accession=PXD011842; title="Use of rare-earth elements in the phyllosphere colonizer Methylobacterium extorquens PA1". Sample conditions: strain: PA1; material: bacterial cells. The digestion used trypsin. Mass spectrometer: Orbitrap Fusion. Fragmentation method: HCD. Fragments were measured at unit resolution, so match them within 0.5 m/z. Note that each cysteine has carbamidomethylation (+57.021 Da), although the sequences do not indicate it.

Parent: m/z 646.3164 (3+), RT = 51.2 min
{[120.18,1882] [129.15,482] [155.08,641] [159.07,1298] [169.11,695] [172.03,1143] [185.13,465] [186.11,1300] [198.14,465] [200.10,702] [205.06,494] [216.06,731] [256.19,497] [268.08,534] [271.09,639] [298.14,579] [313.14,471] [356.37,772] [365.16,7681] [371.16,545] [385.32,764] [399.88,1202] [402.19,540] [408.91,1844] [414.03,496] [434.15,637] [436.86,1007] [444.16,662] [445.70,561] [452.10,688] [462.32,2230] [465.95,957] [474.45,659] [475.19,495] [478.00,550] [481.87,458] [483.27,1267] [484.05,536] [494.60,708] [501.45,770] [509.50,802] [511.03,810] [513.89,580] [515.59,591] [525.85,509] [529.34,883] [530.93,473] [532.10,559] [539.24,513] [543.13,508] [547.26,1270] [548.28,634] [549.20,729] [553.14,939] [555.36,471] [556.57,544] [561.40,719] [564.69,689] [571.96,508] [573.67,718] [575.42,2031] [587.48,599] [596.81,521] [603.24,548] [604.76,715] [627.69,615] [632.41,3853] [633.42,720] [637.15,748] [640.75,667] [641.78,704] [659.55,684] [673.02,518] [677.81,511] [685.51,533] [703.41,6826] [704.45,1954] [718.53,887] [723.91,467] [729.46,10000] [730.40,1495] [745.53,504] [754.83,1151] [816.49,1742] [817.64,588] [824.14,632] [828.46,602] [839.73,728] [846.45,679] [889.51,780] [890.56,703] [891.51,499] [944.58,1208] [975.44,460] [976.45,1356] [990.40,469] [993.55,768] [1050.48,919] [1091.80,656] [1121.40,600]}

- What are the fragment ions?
  462.32 [y4+] | 575.42 [y5+] | 632.41 [y6+] | 729.46 [y7+] | 365.16 [y7++] | 816.49 [y8+] | 408.91 [y8++] | 944.58 [y10+] | 993.55 [b8+] | 1050.48 [b9+] | 525.85 [b9++] | 604.76 [b11++] | 975.44 [b8-H2O+] | 976.45 [b8-NH3+] | 483.27 [a4+] | 120.18 [immonium F] | 633.42 [y6+ M+1] | 730.40 [y7+ M+1] | 817.64 [y8+ M+1]

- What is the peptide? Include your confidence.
  1. MNQHFSTFGASPGLTVSR | 0.99

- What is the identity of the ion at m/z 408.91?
  Assignment for m/z 408.91: y8++, i.e. the last 8 residues (SPGLTVSR), charge 2+.